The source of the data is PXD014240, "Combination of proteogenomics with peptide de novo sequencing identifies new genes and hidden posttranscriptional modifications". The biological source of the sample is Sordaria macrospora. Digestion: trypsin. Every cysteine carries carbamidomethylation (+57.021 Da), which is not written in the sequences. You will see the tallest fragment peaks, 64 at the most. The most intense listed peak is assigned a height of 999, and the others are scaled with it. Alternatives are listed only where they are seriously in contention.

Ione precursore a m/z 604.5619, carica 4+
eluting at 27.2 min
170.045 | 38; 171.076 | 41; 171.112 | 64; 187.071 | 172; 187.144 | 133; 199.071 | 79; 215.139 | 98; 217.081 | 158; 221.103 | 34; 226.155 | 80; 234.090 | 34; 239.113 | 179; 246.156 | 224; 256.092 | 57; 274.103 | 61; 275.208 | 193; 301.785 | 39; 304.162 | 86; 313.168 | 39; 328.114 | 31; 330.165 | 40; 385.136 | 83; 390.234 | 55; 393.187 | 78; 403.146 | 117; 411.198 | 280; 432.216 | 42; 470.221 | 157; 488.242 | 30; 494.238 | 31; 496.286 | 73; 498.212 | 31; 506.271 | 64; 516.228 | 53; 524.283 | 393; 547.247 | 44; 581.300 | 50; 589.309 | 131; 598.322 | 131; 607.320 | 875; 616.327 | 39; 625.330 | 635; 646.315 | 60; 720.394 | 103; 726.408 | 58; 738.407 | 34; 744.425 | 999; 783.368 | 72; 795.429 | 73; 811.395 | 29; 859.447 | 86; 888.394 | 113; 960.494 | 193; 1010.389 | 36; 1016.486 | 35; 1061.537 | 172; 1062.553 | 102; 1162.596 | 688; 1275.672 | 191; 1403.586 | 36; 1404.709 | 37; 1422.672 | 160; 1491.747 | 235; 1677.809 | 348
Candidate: HTTAITIGESEITTTDPKEDKK (0.99)
PTMs: none; Formula: C102H171N27O40; Share of listed intensity explained: 81%; Bond coverage: 16 of 21; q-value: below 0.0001; Precursor neutral mass: 2414.218 Da
Marked peaks: internal-IG = 171.11, internal-GE = 187.07, internal-IT-CO = 187.14, internal-ES-H2O = 199.07, internal-IT = 215.14, internal-ES = 217.08, b2-H2O = 221.10, internal-PK = 226.16, b2 = 239.11, internal-GES-H2O = 256.09, internal-GES = 274.10, y2 = 275.21, b6-H2O²⁺ = 304.16, b6²⁺ = 313.17, internal-SEI = 330.17, y3 = 390.23, b4-H2O = 393.19, internal-GESE = 403.15, b4 = 411.20, internal-DPKE = 470.22, a5 = 496.29, b5-H2O = 506.27, b5 = 524.28, b6-H2O = 607.32, b6 = 625.33, b7-H2O = 720.39, y6-H2O = 726.41, b7 = 738.41, y6 = 744.43, b8 = 795.43, y7 = 859.45, y8 = 960.49, y9 = 1061.54, y10 = 1162.60, y11 = 1275.67, y12 = 1404.71, y13 = 1491.75, y15 = 1677.81
Likely co-fragmented peptide: CTKPGGWIEHVDADAR/3 at m/z 604.62, with y2 = 246.16, y4 = 432.22, y5 = 547.25, y6 = 646.32, y7 = 783.37, y13 = 1422.67